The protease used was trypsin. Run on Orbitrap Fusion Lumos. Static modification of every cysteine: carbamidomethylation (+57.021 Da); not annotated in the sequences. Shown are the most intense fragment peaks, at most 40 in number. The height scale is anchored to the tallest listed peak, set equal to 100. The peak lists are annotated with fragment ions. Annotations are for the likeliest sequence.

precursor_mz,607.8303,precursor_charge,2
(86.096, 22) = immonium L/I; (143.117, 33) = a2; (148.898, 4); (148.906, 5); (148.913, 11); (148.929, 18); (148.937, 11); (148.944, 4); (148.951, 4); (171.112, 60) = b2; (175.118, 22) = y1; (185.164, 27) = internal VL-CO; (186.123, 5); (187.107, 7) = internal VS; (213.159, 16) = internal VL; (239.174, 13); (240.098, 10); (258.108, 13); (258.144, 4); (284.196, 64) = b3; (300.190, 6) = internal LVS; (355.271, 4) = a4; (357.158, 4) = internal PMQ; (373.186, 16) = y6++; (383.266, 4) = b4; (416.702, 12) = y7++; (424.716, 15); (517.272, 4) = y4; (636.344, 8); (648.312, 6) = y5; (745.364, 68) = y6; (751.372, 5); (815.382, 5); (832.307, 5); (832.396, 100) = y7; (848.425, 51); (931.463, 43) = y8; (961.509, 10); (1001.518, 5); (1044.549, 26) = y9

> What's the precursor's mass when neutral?
The value is 1213.646 Da, the product of (m/z − 1.00728) and 2.

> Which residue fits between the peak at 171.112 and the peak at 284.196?
The spacing comes out at 113.084. That corresponds to leucine or isoleucine (L/I), residue mass 113.084.

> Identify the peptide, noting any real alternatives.
AVLVSPMQVDR (near certain)

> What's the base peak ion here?
m/z 832.396 is identified as y7, representing the last 7 residues (SPMQVDR), charge 1+.

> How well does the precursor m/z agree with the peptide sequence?
That is an error of -2.3 ppm, since the calculated m/z is 607.8317.

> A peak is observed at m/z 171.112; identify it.
m/z 171.112: b2, the first 2 residues (AV), charge 1+.